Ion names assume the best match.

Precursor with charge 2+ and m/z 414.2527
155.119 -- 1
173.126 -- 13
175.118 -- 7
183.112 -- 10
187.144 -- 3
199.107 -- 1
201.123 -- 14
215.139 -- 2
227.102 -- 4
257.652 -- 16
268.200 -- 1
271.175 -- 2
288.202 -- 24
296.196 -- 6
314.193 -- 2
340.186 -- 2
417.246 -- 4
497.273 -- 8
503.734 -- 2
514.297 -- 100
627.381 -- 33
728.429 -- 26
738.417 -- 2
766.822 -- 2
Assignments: 175.12 (y1+ +R) | 288.20 (y2+ +I) | 417.25 (y3+ +E) | 514.30 (y4+ +P) | 257.65 (y4++) | 627.38 (y5+ +I) | 314.19 (y5++) | 728.43 (y6+ +T) | 201.12 (b2+ +VT) | 271.18 (y2-NH3+) | 497.27 (y4-NH3+) | 183.11 (b2-H2O+) | 296.20 (b3-H2O+) | 173.13 (a2+) | 187.14 (internal TI-CO) | 199.11 (internal PE-CO) | 215.14 (internal TI) | 227.10 (internal PE) | 340.19 (internal IPE)
Call: VTIPEIR [99%]
Modified residues: none
Monoisotopic mass: 826.4913 Da
Matched intensity: 97%
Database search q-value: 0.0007
Neutral mass: 826.491 Da
Stretches of unproven order: none

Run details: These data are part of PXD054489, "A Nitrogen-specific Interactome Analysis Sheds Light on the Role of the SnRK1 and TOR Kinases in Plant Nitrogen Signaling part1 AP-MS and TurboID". Origin (species): Arabidopsis thaliana. AP-MS: IgG magnetic bead purification of GSrhino baits, on-bead Trypsin/Lys-C digest. PL-MS: TurboID biotinylation, streptavidin enrichment under denaturing conditions, on-bead digest plus acid elution. Nano-LC on 50 cm µPAC C18 column, Q Exactive DDA top5, positive mode. Sample details: strain: PSB-D cell culture; material: cell suspension culture cells. The protease here was trypsin. The spectra were recorded on Q Exactive.